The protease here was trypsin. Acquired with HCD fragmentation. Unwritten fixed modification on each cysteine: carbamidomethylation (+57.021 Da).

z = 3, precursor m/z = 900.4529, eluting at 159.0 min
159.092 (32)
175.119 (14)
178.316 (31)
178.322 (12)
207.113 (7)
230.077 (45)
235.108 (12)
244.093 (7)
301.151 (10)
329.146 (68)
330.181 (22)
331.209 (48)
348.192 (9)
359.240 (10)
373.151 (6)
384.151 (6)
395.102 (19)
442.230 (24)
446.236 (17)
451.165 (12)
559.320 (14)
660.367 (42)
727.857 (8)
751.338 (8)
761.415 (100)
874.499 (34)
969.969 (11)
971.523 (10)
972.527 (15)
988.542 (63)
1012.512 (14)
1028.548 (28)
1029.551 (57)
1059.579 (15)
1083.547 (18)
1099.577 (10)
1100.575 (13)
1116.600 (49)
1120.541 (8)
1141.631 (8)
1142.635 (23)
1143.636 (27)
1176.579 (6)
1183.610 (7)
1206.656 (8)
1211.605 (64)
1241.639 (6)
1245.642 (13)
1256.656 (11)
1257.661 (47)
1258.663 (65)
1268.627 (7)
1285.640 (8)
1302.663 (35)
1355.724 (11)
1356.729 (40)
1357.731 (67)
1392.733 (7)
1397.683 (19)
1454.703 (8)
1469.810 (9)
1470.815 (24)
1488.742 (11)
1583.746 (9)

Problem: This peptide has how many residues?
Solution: Residues: 25.

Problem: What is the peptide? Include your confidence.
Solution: FSIIDALHDAQWGEGANLTTIDGVR [0.99]

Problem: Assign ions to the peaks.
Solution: 761.42 y7 | 1211.61 b11 | 988.54 y9 | 1116.60 y11 | 331.21 y3 | 660.37 y6 | 1302.66 y13 | 874.50 y8 | 159.09 imm(W) | 330.18 b3-H2O | 1397.68 b12 | 1083.55 b10 | 446.24 y4 | 1059.58 y10 | 175.12 y1 | 559.32 y5 | 1012.51 b9 | 1100.58 y11-NH3 M+1 | 1245.64 y12 | 235.11 b2 | 1488.74 y14 | 969.97 b18^2+ | 1099.58 y11-NH3 | 971.52 y9-NH3 | 1583.75 b14 | 348.19 b3 | 727.86 b13^2+ | 1285.64 y13-NH3 | 1454.70 b13 | 1183.61 a11 | 207.11 a2 | 244.09 int(GEG) | 373.15 int(WGE) | 1176.58 y22^2+
Looks chimeric with: DNVIVDLGNNAEALLAR, charge 2, m/z 898.98; its peaks: 230.08 b2 | 329.15 b3 | 359.24 y3 | 442.23 b4 | 1028.55 y10 | 1141.63 y11 | 1256.66 y12 | 1355.72 y13